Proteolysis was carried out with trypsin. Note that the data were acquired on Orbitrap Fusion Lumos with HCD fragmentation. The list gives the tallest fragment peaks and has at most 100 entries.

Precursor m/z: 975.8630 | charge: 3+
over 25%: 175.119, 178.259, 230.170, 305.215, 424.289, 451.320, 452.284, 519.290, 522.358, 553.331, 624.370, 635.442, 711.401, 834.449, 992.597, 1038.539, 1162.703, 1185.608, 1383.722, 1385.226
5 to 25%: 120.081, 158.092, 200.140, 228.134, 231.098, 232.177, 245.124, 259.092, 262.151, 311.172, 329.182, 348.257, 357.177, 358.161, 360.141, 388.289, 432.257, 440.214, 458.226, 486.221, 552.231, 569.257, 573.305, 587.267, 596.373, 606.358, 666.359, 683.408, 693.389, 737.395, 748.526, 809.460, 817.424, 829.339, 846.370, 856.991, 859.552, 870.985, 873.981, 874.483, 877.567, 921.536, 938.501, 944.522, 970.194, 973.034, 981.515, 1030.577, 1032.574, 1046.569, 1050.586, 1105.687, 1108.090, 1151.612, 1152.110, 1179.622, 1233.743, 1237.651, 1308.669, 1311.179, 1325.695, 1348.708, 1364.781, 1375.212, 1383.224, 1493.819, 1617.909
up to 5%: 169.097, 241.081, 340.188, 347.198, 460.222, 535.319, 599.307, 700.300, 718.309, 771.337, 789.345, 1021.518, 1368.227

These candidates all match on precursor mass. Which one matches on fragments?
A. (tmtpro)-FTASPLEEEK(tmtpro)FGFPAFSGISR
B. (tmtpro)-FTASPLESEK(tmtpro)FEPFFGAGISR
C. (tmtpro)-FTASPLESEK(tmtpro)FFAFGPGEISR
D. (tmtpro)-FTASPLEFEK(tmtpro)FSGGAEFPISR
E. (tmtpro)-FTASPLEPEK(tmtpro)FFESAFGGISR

Best fit: A

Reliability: 99%
Explained peaks: 120.081 -> immonium F, 158.092 -> y1-NH3, 169.097 -> internal PA, 175.119 -> y1, 231.098 -> internal EE-CO, 241.081 -> internal EE-H2O, 245.124 -> y2-NH3, 259.092 -> internal EE, 262.151 -> y2, 305.215 -> tag ion, 340.188 -> internal PLE, 357.177 -> internal TASP, 424.289 -> a1, 432.257 -> y4, 452.284 -> b1, 460.222 -> internal PAFSG, 519.290 -> y5, 535.319 -> b2-H2O, 553.331 -> b2, 573.305 -> internal PAFSGI, 596.373 -> a3, 606.358 -> b3-H2O, 624.370 -> b3, 666.359 -> y6, 683.408 -> a4, 693.389 -> b4-H2O, 711.401 -> b4, 737.395 -> y7, 809.460 -> y12^2, 817.424 -> y8-NH3, 834.449 -> y8, 870.985 -> b10^2, 873.981 -> y13^2, 874.483 -> y13^2 isotope, 921.536 -> b6, 938.501 -> y14^2, 944.522 -> b11^2, 970.194 -> prec-NH3^3, 973.034 -> b12^2, 981.515 -> y9, 1021.518 -> y10-NH3, 1030.577 -> internal PLEEEK(tmtpro), 1032.574 -> b7-H2O, 1038.539 -> y10, 1046.569 -> b13^2, 1050.586 -> b7, 1108.090 -> y17^2, 1151.612 -> y18^2, 1152.110 -> y18^2 isotope, 1179.622 -> b8, 1185.608 -> y11, 1237.651 -> y20^2, 1308.669 -> b9, 1617.909 -> y12